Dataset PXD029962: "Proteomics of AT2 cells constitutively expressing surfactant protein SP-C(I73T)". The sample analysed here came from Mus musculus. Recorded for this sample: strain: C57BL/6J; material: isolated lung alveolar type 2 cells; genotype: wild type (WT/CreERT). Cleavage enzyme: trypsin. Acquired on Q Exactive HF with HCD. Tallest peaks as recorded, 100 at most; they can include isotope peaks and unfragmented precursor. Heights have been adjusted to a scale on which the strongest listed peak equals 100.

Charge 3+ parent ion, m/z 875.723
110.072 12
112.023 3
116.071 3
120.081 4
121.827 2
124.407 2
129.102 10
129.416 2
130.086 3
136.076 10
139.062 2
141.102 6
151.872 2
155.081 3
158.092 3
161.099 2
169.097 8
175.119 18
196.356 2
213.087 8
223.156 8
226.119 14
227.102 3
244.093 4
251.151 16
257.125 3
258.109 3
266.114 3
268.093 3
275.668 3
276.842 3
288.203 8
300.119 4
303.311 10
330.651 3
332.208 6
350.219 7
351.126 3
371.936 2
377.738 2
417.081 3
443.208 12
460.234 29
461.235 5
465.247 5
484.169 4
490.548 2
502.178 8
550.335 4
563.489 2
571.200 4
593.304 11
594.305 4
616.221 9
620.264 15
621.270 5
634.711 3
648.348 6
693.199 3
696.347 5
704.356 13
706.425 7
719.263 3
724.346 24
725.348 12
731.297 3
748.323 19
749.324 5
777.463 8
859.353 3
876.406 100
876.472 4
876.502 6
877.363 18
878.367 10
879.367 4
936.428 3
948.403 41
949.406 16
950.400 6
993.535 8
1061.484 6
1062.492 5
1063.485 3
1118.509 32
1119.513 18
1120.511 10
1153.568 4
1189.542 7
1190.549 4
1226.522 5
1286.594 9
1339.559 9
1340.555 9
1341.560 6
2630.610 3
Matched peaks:
* 175.119 = y1
* 460.234 = y4
* 620.264 = y5
* 748.323 = y6
* 877.363 = y7
* 948.403 = y8
* 1061.484 = y9
* 1118.509 = y10
* 1189.542 = y11
* 1286.594 = y12
* 251.151 = b2
* 350.219 = b3
* 465.247 = b4
* 593.304 = b5
* 724.346 = b6
* 936.428 = b8
* 1339.559 = b12
* 158.092 = y1-NH3
* 443.208 = y4-NH3
* 731.297 = y6-NH3
* 859.353 = y7-H2O
* 332.208 = b3-H2O
* 223.156 = a2
* 696.347 = a6
* 141.102 = internal-PA-CO
* 155.081 = internal-PG
* 169.097 = internal-PA
* 213.087 = internal-PD
* 226.119 = internal-PAG
* 244.093 = internal-DQ
* 258.109 = internal-EQ
* 300.119 = internal-PDS
* 502.178 = internal-PDSSD
* 616.221 = internal-PDSSDN
* 110.072 = immonium H
* 461.235 = y4 iso1
* 594.305 = b5 iso1
* 621.270 = y5 iso1
* 725.348 = b6 iso1
* 749.324 = y6 iso1
* 878.367 = y7 iso1
* 879.367 = y7 iso2
* 949.406 = y8 iso1
* 1062.492 = y9 iso1
* 1119.513 = y10 iso1
* 1120.511 = y10 iso2
* 1190.549 = y11 iso1
* 1340.555 = b12 iso1
* 1341.560 = b12 iso2
Proposed peptides: {"HLVDQMPDSSDNPAGLAEQC(+57.02)PGMR": "99%"}
Modified residues: carbamidomethylation on C20
Chemical formula: C106H169N33O39S3
Theoretical neutral mass: 2624.1418 Da
Share of listed intensity explained: 63%
Bond coverage: 16 of 23
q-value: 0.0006
From protein: Cyclin-dependent kinase inhibitor 1B (Cdkn1b, P46414)
Location: 129-152
Taxon: Mus musculus